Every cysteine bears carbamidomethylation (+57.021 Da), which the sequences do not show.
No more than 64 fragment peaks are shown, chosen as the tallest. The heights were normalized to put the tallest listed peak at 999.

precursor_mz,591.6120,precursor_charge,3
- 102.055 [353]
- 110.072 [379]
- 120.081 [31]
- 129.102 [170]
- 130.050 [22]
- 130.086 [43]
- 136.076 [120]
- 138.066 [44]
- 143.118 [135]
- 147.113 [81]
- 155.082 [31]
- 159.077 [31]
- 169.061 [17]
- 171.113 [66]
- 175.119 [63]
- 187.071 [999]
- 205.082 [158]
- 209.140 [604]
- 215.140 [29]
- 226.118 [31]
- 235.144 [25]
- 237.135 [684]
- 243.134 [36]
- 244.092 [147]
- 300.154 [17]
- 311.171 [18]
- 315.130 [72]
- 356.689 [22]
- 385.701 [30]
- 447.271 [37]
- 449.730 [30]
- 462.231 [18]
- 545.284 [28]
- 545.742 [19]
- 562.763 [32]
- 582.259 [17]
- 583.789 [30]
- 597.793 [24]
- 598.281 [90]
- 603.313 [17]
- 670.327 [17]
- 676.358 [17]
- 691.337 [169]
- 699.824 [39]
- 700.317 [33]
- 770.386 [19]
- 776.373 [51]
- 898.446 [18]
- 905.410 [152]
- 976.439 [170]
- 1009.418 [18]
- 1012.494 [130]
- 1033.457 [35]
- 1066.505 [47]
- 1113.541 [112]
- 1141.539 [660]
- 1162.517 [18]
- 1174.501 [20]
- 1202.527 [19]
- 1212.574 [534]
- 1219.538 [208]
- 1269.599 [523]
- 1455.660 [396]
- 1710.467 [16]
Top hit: HVPLHGEQNEAGEGLEG - confident
Modifications: none
Error: +0.9 ppm
Backbone bonds with an ion: 11 of 16
Protein: Acetyl-CoA carboxylase, putative (Tb08.10K10.720, Q57YR7)
Residues: 2140-2156
Protein's organism: Trypanosoma brucei
Neutral mass: 1771.814 Da
Termini: one end was not made by the enzyme
Residues whose order the peaks leave open: H1-V2, P3-L4, H5-E7, E16-G17
Marked peaks: 102.055 (Imm-E), 110.072 (Imm-H), 143.118 (internal-GL-CO), 171.113 (internal-GL), 187.071 (y2-H2O), 205.082 (y2), 209.140 (a2), 215.140 (internal-LE-CO), 237.135 (b2), 243.134 (internal-LE), 244.092 (internal-NE), 300.154 (y3-H2O), 315.130 (internal-GEQ), 385.701 (b7^2), 447.271 (b4), 449.730 (b8^2), 562.763 (b10-NH3^2), 598.281 (b11-NH3^2), 699.824 (b13^2), 898.446 (b8), 1012.494 (b9), 1113.541 (a10), 1141.539 (b10), 1212.574 (b11), 1269.599 (b12), 1455.660 (b14)

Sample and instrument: The sample under study is from Trypanosoma brucei. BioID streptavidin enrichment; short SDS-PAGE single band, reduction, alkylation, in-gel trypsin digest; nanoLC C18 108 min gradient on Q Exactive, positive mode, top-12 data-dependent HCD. Conditions of this sample: material: cells; time: bloodstream form. Proteins were proteolysed with trypsin. Data acquired on Q Exactive. Charge deconvolution was applied to those fragments whose charge was readable.